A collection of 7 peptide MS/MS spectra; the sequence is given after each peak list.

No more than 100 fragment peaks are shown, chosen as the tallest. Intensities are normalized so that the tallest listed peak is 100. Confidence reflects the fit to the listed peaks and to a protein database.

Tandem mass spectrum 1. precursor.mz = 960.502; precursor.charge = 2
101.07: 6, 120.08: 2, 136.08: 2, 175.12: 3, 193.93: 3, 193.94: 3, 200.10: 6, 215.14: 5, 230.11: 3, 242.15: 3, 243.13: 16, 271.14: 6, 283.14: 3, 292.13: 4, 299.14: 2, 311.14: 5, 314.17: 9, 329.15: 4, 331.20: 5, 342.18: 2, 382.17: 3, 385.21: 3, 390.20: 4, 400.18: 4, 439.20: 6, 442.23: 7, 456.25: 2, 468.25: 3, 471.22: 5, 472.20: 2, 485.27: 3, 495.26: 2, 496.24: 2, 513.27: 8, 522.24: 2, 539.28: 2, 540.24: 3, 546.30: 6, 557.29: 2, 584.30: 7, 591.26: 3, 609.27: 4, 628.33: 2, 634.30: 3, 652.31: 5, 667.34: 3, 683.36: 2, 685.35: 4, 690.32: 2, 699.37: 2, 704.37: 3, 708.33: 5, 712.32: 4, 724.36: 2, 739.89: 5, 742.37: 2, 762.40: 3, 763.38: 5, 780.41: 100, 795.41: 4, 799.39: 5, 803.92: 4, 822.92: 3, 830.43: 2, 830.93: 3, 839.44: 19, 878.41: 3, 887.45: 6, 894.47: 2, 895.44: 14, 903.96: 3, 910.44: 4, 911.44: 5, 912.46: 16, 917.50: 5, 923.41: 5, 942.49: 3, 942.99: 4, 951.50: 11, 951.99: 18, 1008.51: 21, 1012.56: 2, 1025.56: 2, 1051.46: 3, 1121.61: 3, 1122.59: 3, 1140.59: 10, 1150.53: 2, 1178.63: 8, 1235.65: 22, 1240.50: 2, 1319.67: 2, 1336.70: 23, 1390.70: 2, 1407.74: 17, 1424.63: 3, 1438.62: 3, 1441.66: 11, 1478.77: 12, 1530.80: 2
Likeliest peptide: LEAQAATGGIIDPHRNEK
P(correct): 0.99
Matched intensity: 71%
Bond coverage: 16 of 17
Source protein: Desmoplakin (DSP, P15924)
Position in protein: 2049-2066
Peaks accounted for: y3 = 390.20 | y4 = 546.30 | y5 = 683.36 | y6 = 780.41 | y7 = 895.44 | y9 = 1121.61 | y10 = 1178.63 | y11 = 1235.65 | y12 = 1336.70 | y13 = 1407.74 | y13²⁺ = 704.37 | y14 = 1478.77 | y14²⁺ = 739.89 | y15²⁺ = 803.92 | y16²⁺ = 839.44 | y17²⁺ = 903.96 | b2 = 243.13 | b3 = 314.17 | b4 = 442.23 | b5 = 513.27 | b6 = 584.30 | b7 = 685.35 | b8 = 742.37 | b9 = 799.39 | b11 = 1025.56 | b12 = 1140.59 | b15 = 1530.80 | b16²⁺ = 822.92 | b17²⁺ = 887.45 | y6-H2O = 762.40 | y6-NH3 = 763.38 | y7-NH3 = 878.41 | y12-NH3 = 1319.67 | y13-NH3 = 1390.70 | y15-NH3²⁺ = 795.41 | y16-H2O²⁺ = 830.43 | y16-NH3²⁺ = 830.93 | b5-H2O = 495.26 | b5-NH3 = 496.24 | b7-H2O = 667.34 | b8-H2O = 724.36 | b10-H2O = 894.47 | b12-H2O = 1122.59 | a2 = 215.14 | a5 = 485.27 | parent-H2O²⁺ = 951.50 | parent-NH3²⁺ = 951.99 | int(AQ) = 200.10 | int(ATG) = 230.11 | int(AQA) = 271.14 | int(EAQ-H2O) = 311.14 | int(EAQ) = 329.15 | int(AQAA) = 342.18 | int(EAQA) = 400.18 | int(PHRNE) = 634.30 | imm. Q = 101.07

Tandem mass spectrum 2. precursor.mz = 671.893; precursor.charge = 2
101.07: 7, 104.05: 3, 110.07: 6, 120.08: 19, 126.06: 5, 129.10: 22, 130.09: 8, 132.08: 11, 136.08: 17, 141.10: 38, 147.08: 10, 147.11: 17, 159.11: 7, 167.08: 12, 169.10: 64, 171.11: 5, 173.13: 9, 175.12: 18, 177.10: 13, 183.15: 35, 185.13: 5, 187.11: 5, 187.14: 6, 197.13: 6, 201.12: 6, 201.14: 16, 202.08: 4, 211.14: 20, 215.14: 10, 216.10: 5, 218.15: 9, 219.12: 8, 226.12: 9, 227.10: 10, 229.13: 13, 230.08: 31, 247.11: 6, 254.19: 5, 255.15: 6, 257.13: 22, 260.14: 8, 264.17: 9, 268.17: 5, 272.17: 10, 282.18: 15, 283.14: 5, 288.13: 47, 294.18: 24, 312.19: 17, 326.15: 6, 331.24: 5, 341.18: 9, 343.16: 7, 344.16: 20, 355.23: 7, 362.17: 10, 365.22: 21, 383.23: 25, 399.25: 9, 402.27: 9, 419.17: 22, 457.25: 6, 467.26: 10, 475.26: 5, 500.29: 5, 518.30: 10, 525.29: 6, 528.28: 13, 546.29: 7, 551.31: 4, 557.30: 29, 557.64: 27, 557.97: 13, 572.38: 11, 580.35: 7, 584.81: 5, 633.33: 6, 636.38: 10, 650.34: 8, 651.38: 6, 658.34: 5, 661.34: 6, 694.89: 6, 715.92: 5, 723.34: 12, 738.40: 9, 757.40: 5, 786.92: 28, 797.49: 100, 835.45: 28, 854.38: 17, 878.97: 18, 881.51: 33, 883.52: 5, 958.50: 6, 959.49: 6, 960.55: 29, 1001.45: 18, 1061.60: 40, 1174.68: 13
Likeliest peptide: APITYPQGLALAK
P(correct): 0.99
Matched intensity: 45%
Bond coverage: 10 of 12
Source protein: Ras-related C3 botulinum toxin substrate 2 (RAC2, P15153)
Position in protein: 135-147
Peaks accounted for: y1 = 147.11 | y2 = 218.15 | y3 = 331.24 | y4 = 402.27 | y6 = 572.38 | y8 = 797.49 | y8²⁺ = 399.25 | y9 = 960.55 | y10 = 1061.60 | y11 = 1174.68 | y12²⁺ = 636.38 | b2 = 169.10 | b3 = 282.18 | b4 = 383.23 | b5 = 546.29 | y1-H2O = 129.10 | y1-NH3 = 130.09 | y2-NH3 = 201.12 | b3-H2O = 264.17 | b4-H2O = 365.22 | b5-H2O = 528.28 | a2 = 141.10 | a3 = 254.19 | a4 = 355.23 | a5 = 518.30 | int(PQG) = 283.14 | int(PIT-H2O) = 294.18 | int(PIT) = 312.19 | int(TYP-H2O) = 344.16 | int(TYP) = 362.17 | int(PQGLA) = 467.26 | int(PITY) = 475.26 | int(PQGLAL) = 580.35 | imm. Q = 101.07 | imm. Y = 136.08

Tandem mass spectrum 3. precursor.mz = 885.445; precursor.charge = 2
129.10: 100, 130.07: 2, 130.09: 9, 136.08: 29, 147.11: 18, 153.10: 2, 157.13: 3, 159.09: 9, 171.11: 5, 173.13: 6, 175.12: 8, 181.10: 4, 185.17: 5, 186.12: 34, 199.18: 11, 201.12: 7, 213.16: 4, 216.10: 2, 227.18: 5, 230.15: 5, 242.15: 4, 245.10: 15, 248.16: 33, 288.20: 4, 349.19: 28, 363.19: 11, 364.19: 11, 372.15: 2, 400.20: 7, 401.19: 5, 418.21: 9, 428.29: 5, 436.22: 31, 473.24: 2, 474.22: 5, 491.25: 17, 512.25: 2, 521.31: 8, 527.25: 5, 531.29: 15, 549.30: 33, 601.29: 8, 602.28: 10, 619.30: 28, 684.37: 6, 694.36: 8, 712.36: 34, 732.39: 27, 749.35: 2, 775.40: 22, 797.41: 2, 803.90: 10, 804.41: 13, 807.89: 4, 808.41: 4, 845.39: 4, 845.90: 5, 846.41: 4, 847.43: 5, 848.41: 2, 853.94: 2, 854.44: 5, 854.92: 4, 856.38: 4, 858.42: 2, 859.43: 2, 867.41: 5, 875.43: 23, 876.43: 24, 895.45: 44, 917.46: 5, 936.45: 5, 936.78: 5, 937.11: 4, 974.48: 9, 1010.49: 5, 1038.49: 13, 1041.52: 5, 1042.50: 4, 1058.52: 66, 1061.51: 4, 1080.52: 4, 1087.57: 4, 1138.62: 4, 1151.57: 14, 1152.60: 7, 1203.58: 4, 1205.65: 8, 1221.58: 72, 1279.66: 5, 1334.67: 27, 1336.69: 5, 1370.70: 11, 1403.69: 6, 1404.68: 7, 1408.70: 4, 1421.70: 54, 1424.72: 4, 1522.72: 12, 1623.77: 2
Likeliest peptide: YGKSLYYYIQQDTK
P(correct): 0.99
Matched intensity: 78%
Bond coverage: 13 of 13
Peaks accounted for: y1 = 147.11 | y2 = 248.16 | y3 = 363.19 | y4 = 491.25 | y5 = 619.30 | y6 = 732.39 | y7 = 895.45 | y8 = 1058.52 | y9 = 1221.58 | y10 = 1334.67 | y11 = 1421.70 | y12²⁺ = 775.40 | y13²⁺ = 803.90 | b3 = 349.19 | b4 = 436.22 | b5 = 549.30 | b6 = 712.36 | b7 = 875.43 | b8 = 1038.49 | b9 = 1151.57 | b12 = 1522.72 | b13 = 1623.77 | y1-H2O = 129.10 | y1-NH3 = 130.09 | y2-H2O = 230.15 | y4-H2O = 473.24 | y4-NH3 = 474.22 | y5-H2O = 601.29 | y5-NH3 = 602.28 | y11-H2O = 1403.69 | y11-NH3 = 1404.68 | b4-H2O = 418.21 | b5-H2O = 531.29 | b6-H2O = 694.36 | a6 = 684.37 | a8 = 1010.49 | parent-H2O²⁺ = 876.43 | int(SL-CO) = 173.13 | int(GK) = 186.12 | int(SL) = 201.12 | int(IQ) = 242.15 | int(SLY) = 364.19 | int(QQD) = 372.15 | int(SLYY) = 527.25 | imm. Y = 136.08 | y13²⁺ isotope = 804.41

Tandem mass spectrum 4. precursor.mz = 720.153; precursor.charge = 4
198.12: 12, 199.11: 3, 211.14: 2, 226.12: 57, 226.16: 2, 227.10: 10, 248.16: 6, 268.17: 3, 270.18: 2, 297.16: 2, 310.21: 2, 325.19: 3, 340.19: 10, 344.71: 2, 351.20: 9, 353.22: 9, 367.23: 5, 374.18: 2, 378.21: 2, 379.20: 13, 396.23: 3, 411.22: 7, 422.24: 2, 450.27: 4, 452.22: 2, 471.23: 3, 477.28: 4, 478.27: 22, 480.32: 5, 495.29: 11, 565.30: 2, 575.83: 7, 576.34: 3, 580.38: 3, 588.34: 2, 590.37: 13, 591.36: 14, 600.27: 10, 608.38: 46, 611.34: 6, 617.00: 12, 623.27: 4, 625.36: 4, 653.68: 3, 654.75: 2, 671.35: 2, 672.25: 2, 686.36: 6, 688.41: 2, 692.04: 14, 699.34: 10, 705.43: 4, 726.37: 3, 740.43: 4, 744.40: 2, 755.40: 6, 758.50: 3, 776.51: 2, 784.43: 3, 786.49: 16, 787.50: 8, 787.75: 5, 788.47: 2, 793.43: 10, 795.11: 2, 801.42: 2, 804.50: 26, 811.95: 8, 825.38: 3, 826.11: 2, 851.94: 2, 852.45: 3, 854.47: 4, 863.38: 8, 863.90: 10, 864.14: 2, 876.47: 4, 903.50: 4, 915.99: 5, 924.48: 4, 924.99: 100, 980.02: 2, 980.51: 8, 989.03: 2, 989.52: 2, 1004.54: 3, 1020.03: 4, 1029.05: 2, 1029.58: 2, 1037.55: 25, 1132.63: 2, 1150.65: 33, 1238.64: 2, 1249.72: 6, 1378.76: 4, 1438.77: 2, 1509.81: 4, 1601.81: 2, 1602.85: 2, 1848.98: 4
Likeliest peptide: QPAVVLPVPQPEIMEVPKAKDTVYTK
P(correct): 0.99
Matched intensity: 81%
Bond coverage: 20 of 25
Source protein: Beta-casein (CSN2, P05814)
Position in protein: 86-111
Peaks accounted for: y2 = 248.16 | y3 = 411.22 | y5 = 611.34 | y6 = 726.37 | y7 = 854.47 | y10 = 1150.65 | y10²⁺ = 575.83 | y11 = 1249.72 | y11²⁺ = 625.36 | y12 = 1378.76 | y13 = 1509.81 | y13²⁺ = 755.40 | y14²⁺ = 811.95 | y15²⁺ = 876.47 | y16 = 1848.98 | y16²⁺ = 924.99 | y16³⁺ = 617.00 | y17²⁺ = 989.03 | y18²⁺ = 1037.55 | y18³⁺ = 692.04 | y21³⁺ = 795.11 | b2 = 226.12 | b3 = 297.16 | b4 = 396.23 | b5 = 495.29 | b6 = 608.38 | b7 = 705.43 | b8 = 804.50 | y10-H2O = 1132.63 | y16-H2O²⁺ = 915.99 | y17-H2O²⁺ = 980.02 | y17-NH3²⁺ = 980.51 | b4-H2O = 378.21 | b4-NH3 = 379.20 | b5-H2O = 477.28 | b5-NH3 = 478.27 | b6-H2O = 590.37 | b6-NH3 = 591.36 | b7-NH3 = 688.41 | b8-H2O = 786.49 | a2 = 198.12 | a6 = 580.38 | a8 = 776.51 | int(PE-CO) = 199.11 | int(LP) = 211.14 | int(PK) = 226.16 | int(PE) = 227.10 | int(PAV) = 268.17 | int(AVV) = 270.18 | int(VLP) = 310.21 | int(VPQ) = 325.19 | int(PEI) = 340.19 | int(PAVV) = 367.23 | int(EIM) = 374.18 | int(PVPQ) = 422.24 | int(PQPE) = 452.22 | int(PEIM) = 471.23 | int(PAVVL) = 480.32 | int(PQPEI) = 565.30 | int(PEIME) = 600.27 | int(PEIMEV) = 699.34

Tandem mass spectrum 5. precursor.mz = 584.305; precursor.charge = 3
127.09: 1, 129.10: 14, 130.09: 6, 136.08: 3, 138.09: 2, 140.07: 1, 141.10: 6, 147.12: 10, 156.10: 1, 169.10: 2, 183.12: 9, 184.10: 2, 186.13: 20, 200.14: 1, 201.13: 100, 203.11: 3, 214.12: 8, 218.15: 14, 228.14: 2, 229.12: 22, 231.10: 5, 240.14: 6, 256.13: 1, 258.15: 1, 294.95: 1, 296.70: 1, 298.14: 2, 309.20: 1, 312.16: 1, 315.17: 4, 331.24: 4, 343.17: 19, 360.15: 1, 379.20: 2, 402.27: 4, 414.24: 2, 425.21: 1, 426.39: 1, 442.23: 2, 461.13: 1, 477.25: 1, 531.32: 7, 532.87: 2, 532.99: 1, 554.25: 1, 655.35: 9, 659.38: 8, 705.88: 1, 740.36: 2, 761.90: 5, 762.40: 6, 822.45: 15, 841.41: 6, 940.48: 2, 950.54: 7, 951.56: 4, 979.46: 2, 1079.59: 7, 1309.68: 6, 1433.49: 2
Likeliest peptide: N[Deamidated]LNVTEEKYQEALAK
P(correct): 0.90
Other candidates: NLN[Deamidated]VTEEKYQEALAK (0.10)
Localization is not certain.
Matched intensity: 83%
Bond coverage: 12 of 14
Source protein: Superoxide dismutase [Mn], mitochondrial (SOD2, P04179)
Position in protein: 61-75
Peaks accounted for (first sequence): y1 = 147.12 | y2 = 218.15 | y3 = 331.24 | y4 = 402.27 | y5 = 531.32 | y6 = 659.38 | y7 = 822.45 | y8 = 950.54 | y9 = 1079.59 | y11 = 1309.68 | y11²⁺ = 655.35 | y13²⁺ = 761.90 | b2 = 229.12 | b3 = 343.17 | b4 = 442.23 | y1-H2O = 129.10 | y1-NH3 = 130.09 | y2-H2O = 200.14 | b4-NH3 = 425.21 | a2 = 201.13 | a3 = 315.17 | a4 = 414.24 | int(NV-CO) = 186.13 | int(TE-CO) = 203.11 | int(NV) = 214.12 | int(LN) = 228.14 | int(TE) = 231.10 | int(EK-H2O) = 240.14 | int(EK) = 258.15 | int(TEE) = 360.15 | imm. Y = 136.08

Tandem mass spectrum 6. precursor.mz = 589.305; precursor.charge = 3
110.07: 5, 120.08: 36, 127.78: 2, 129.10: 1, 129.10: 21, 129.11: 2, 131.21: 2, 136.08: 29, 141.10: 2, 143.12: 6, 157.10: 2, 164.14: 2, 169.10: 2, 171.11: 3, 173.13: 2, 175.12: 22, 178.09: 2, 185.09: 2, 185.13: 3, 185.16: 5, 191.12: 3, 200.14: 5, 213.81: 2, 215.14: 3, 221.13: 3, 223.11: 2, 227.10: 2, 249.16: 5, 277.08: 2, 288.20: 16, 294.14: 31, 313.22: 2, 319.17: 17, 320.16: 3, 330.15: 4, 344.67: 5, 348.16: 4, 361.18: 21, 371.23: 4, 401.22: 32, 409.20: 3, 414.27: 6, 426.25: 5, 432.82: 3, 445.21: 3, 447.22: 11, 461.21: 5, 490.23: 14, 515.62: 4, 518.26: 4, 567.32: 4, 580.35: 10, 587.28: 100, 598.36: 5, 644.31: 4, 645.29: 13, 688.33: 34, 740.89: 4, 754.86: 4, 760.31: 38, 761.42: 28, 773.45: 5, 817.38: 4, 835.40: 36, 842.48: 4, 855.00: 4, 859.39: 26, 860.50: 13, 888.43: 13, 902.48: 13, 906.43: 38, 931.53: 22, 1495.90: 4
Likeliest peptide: [Carbamyl]-RITPSYVAFTPEGER
P(correct): 0.90
Matched intensity: 54%
Bond coverage: 7 of 14
Source protein: Endoplasmic reticulum chaperone BiP (HSPA5, P11021)
Position in protein: 60-74
Peaks accounted for: y1 = 175.12 | y3 = 361.18 | y4 = 490.23 | y5 = 587.28 | y5²⁺ = 294.14 | y6 = 688.33 | y6²⁺ = 344.67 | y7 = 835.40 | y8 = 906.43 | y7-H2O = 817.38 | y7-H2O²⁺ = 409.20 | y8-H2O = 888.43 | y8-NH3²⁺ = 445.21 | int(VA-CO) = 143.12 | int(PS-CO) = 157.10 | int(VA) = 171.11 | int(PS) = 185.09 | int(IT) = 215.14 | int(PE) = 227.10 | int(AFT) = 320.16 | int(PSY-H2O) = 330.15 | int(PSY) = 348.16 | int(PSYV) = 447.22 | int(PSYVA) = 518.26 | imm. F = 120.08 | imm. Y = 136.08

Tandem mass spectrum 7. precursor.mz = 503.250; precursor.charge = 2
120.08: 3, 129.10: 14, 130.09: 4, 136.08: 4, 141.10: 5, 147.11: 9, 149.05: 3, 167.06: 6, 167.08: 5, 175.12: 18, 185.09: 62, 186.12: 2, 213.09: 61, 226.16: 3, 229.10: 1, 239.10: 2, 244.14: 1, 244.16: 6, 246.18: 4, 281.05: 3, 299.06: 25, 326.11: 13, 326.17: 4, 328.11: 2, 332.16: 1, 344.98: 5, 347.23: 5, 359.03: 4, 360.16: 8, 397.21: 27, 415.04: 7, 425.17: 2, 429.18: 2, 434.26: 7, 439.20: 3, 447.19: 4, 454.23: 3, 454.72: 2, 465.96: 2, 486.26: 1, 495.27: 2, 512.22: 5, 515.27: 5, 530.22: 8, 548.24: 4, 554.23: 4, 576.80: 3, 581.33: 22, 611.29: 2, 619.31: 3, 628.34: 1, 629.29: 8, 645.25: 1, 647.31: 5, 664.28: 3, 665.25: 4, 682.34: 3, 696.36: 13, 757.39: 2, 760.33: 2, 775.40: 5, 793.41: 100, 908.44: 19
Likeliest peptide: PDPDFSTVK
P(correct): 0.99
Matched intensity: 68%
Bond coverage: 8 of 8
Source protein: Glucose 1,6-bisphosphate synthase (PGM2L1, Q6PCE3)
Position in protein: 294-302
Peaks accounted for: y1 = 147.11 | y2 = 246.18 | y3 = 347.23 | y4 = 434.26 | y5 = 581.33 | y6 = 696.36 | y7 = 793.41 | y7²⁺ = 397.21 | y8 = 908.44 | y8²⁺ = 454.72 | b2 = 213.09 | b4 = 425.17 | y1-H2O = 129.10 | y1-NH3 = 130.09 | y7-H2O = 775.40 | b5-H2O = 554.23 | a2 = 185.09 | int(DPD) = 328.11 | int(PDF) = 360.16 | int(PDFS) = 447.19 | int(PDFST) = 548.24 | int(PDFSTV) = 647.31 | imm. F = 120.08

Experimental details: Species of origin: Homo sapiens. The peptide ions were fragmented by HCD.